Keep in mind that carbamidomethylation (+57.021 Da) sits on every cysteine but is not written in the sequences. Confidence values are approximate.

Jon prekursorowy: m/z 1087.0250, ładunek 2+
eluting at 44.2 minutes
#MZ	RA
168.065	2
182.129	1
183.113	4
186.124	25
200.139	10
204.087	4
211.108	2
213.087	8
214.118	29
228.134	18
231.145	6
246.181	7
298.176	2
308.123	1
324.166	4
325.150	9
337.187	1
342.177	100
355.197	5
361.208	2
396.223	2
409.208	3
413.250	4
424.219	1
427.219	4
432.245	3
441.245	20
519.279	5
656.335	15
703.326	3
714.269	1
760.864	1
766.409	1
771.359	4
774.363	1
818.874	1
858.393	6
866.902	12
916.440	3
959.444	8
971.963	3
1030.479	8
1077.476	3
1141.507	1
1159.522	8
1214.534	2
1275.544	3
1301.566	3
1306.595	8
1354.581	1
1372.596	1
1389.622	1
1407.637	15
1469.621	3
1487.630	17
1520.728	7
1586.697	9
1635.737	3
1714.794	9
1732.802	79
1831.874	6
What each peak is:
342.177 b3
1732.802 y16
214.118 b2
186.124 a2
441.245 b4
228.134 internal-VQ
1407.637 y13
656.335 y6
866.902 y16++
200.139 internal-VQ-CO
1714.794 y16-H2O
325.150 b3-NH3
1306.595 y12
213.087 internal-PD
1030.479 y10
1159.522 y11
959.444 y9
1520.728 y14
246.181 y2
858.393 y8
1831.874 y17
519.279 y5
413.250 a4
771.359 y7
324.166 b3-H2O
427.219 internal-PDIT
1635.737 y15
971.963 y18-NH3++
703.326 internal-PDITFE
432.245 y4
916.440 y17++
361.208 y3
424.219 b4-NH3
1389.622 y13-H2O
760.864 y14++
1141.507 y11-H2O
766.409 b7
Match: NVQVPDITFEATSDHSADVK, very high
Chemical formula: C93H145N25O35
Error: +0.9 ppm
Matched intensity: 85%
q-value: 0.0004
From protein: Lipid-binding serum glycoprotein N-terminal domain-containing protein (LOC102170799, A0A452FIU2)
Species: Capra hircus

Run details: The sample was obtained from Capra hircus. Sample conditions: material: rumen fluid. The sample was digested using trypsin. Spectra from Q Exactive HF.